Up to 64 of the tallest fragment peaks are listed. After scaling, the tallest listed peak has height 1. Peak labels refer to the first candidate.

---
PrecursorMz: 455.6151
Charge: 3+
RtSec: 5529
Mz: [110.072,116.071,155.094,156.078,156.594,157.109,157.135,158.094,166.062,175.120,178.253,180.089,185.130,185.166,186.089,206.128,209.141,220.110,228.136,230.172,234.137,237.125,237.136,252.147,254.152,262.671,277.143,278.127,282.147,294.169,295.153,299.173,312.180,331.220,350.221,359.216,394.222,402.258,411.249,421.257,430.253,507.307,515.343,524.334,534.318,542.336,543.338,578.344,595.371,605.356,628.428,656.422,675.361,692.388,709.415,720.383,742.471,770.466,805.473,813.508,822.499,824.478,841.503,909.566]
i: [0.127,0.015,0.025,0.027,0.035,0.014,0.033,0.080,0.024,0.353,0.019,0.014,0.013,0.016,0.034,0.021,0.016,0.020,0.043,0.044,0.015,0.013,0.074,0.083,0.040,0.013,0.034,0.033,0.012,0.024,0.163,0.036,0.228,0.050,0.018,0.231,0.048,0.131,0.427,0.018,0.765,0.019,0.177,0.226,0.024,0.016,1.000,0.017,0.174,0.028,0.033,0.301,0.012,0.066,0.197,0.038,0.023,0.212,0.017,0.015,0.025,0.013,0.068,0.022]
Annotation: {"110.072": "imm. H", "156.594": "y2++", "157.109": "y1-H2O+", "157.135": "int. AL-CO", "158.094": "y1-NH3+", "175.120": "y1+", "185.130": "int. AL", "186.089": "int. NA", "206.128": "y3++", "209.141": "int. VH-CO", "228.136": "int. LN", "230.172": "intact tag", "237.136": "int. VH", "262.671": "y4++", "294.169": "y2-H2O+", "295.153": "y2-NH3+", "299.173": "int. LNA", "312.180": "y2+", "331.220": "a1+", "350.221": "int. LVH", "359.216": "b1+", "394.222": "y3-NH3+", "402.258": "a2+", "411.249": "y3+", "421.257": "int. ALVH", "430.253": "b2+", "507.307": "y4-NH3+", "515.343": "a3+", "524.334": "y4+", "543.338": "b3+", "578.344": "y5-NH3+", "595.371": "y5+", "628.428": "a4+", "656.422": "b4+", "692.388": "y6-NH3+", "709.415": "y6+", "742.471": "a5+", "770.466": "b5+", "805.473": "y7-NH3+", "813.508": "a6+", "822.499": "y7+", "824.478": "b6-NH3+", "841.503": "b6+"}
Match: (tmt)-EALLNALVHR 99%
Monoisotopic mass: 1363.8139 Da
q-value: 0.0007
From protein: Putative transcriptional regulator (Dhaf_4703, B8FXU7)
Precursor neutral mass: 1363.823 Da
Residues the ladder does not order: none

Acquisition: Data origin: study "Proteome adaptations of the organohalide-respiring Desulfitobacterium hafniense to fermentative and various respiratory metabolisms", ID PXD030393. The sample derives from Desulfitobacterium hafniense DCB-2. The sample: strain: DCB-2; material: cells; extract: OFF-Gel peptide fraction; fraction: 10. The proteins had been digested by trypsin. How were the spectra acquired? On Orbitrap Fusion Lumos, using HCD.